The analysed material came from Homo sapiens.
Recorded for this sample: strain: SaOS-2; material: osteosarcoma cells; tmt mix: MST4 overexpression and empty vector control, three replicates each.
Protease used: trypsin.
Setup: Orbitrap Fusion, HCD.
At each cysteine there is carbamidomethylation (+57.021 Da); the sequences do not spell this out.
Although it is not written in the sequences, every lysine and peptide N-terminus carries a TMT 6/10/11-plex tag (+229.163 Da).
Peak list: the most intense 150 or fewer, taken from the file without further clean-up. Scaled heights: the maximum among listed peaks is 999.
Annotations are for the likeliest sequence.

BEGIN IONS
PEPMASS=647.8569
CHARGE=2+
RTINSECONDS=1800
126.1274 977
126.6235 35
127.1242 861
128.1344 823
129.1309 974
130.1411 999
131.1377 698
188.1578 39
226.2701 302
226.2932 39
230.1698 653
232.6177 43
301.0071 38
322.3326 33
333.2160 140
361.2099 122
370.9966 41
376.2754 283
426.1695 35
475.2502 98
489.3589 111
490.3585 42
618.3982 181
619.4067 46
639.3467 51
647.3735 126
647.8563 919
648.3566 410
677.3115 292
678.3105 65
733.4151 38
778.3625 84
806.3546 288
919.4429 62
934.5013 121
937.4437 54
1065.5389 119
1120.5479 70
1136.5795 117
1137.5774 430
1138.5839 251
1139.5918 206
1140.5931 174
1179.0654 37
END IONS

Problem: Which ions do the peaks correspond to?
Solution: 376.2754 [y1+ +K], 489.3589 [y2+ +I], 618.3982 [y3+ +E], 934.5013 [y6+ +NSD], 361.2099 [b1+ +M], 475.2502 [b2+ +N], 677.3115 [b4+ +SD], 806.3546 [b5+ +E], 919.4429 [b6+ +I], 333.2160 [a1+], 778.3625 [a5+], 639.3467 [parent-NH3++], 647.8563 [parent++], 230.1698 [intact tag], 126.1274 [reporter], 127.1242 [reporter], 128.1344 [reporter], 129.1309 [reporter], 130.1411 [reporter], 131.1377 [reporter], 490.3585 [y2+ isotope], 619.4067 [y3+ isotope], 648.3566 [parent++ isotope], 678.3105 [b4+ isotope]

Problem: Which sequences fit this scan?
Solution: MNSDEIK (confidence 0.99)

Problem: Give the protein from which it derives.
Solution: Large subunit GTPase 1 homolog (LSG1, Q9H089), residues 570 to 576.